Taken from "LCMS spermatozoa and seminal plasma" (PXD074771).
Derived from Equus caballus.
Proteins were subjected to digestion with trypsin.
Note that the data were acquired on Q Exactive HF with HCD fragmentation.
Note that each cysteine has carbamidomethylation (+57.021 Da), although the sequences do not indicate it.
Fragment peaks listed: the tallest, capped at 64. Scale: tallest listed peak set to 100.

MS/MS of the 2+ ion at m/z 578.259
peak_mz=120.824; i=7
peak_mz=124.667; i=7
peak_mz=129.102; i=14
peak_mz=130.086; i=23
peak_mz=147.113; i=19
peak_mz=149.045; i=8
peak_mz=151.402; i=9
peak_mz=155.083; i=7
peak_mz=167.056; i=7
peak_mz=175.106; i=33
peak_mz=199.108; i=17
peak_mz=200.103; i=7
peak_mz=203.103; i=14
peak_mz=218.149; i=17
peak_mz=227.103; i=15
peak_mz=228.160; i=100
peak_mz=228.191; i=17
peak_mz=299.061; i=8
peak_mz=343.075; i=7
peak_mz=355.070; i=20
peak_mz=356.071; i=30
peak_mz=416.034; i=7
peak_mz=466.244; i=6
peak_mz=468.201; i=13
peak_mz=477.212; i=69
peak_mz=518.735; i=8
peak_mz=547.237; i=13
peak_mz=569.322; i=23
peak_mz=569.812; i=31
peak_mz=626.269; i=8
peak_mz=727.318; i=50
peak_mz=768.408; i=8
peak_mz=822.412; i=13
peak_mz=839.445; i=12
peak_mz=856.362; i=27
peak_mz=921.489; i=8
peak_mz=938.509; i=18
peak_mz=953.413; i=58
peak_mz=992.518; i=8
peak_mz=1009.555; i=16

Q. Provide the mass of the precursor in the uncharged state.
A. 1154.503 Da, calculated as (m/z − 1.00728) × 2.

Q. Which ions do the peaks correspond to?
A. [(175.106, "a(2)"), (203.103, "b(2)"), (466.244, "y(3)"), (468.201, "y(7)-H2O++"), (477.212, "y(7)++"), (518.735, "y(8)-H2O++"), (626.269, "y(4)"), (727.318, "y(5)"), (856.362, "y(6)"), (953.413, "y(7)")]

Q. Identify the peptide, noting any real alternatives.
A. TTPETCYQR (firm)

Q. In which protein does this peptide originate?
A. Thymidine kinase 2, mitochondrial (TK2, F7DIC6), residues 228 to 236.

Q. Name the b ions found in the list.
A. b2.